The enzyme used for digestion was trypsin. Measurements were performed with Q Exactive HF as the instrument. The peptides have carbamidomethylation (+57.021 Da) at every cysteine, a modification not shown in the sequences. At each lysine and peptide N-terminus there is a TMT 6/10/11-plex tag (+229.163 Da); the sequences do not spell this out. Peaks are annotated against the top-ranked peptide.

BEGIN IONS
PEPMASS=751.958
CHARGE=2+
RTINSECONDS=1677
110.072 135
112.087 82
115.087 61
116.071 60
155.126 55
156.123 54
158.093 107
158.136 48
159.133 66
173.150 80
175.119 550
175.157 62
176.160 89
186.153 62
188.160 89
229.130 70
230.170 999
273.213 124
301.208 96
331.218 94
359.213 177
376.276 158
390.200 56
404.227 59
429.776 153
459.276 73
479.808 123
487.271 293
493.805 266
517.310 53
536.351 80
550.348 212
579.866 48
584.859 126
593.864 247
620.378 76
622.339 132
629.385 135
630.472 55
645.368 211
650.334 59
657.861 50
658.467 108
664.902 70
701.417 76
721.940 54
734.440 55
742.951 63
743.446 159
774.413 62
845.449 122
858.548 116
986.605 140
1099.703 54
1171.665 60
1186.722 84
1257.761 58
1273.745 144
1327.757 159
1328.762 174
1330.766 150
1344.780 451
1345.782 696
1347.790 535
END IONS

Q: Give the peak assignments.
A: 175.119 = y1 +R; 404.227 = y4 +SAA; 517.310 = y5 +L; 645.368 = y6 +Q; 774.413 = y7 +E; 845.449 = y8 +A; 301.208 = b1 +A; 658.467 = b2 +K; 858.548 = b4 +AE; 986.605 = b5 +Q; 493.805 = b5++; 550.348 = b6++ +L; 1186.722 = b7 +S; 593.864 = b7++; 1257.761 = b8 +A; 629.385 = b8++; 664.902 = b9++ +A; 158.093 = y1-NH3; 229.130 = y2-NH3; 584.859 = b7-H2O++; 620.378 = b8-H2O++; 273.213 = a1; 630.472 = a2; 742.951 = prec-H2O++; 743.446 = prec-NH3++; 112.087 = imm R-NH3; 230.170 = whole tag

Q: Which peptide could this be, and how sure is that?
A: AKAEQLSAAR (99%)

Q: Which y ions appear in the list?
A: y1, y4, y5, y6, y7 and y8.

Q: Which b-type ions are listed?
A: b1, b2, b4, b5, b6, b7, b8 and b9.

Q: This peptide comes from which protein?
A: Spectrin beta chain, erythrocytic (Sptb, P15508), residues 1362 to 1371.

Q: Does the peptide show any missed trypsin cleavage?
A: Count: 1. Location: after K2.